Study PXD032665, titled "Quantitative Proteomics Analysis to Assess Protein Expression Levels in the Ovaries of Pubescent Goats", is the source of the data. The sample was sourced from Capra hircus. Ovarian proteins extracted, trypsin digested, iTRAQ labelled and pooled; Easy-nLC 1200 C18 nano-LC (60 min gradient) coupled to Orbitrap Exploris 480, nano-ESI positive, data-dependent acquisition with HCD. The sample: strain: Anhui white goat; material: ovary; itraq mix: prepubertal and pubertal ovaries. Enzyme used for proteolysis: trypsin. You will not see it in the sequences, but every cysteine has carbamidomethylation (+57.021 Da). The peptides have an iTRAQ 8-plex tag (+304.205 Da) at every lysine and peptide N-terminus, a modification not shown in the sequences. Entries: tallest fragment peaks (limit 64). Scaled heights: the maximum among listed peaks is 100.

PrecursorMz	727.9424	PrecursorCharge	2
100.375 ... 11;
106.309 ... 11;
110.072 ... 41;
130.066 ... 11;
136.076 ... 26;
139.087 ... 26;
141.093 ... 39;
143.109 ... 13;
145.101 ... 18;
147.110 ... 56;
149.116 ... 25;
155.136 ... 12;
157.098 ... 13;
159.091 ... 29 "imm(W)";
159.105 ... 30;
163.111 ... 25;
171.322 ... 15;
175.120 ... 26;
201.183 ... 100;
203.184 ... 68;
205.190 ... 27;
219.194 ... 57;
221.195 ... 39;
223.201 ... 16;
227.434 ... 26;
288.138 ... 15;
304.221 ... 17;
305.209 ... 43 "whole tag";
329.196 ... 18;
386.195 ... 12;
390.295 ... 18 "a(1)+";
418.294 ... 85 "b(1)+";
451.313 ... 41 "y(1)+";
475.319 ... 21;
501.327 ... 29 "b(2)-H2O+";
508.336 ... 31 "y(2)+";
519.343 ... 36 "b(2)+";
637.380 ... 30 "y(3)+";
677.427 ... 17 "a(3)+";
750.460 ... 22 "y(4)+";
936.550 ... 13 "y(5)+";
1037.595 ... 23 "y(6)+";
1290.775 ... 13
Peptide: ITWIEGK, probability 99%
Mods: only the fixed ones
Elemental formula: C54[13C]14H111N15[15N]2O17
Calculated mass: 1453.8754 Da
Precursor error: -3.6 ppm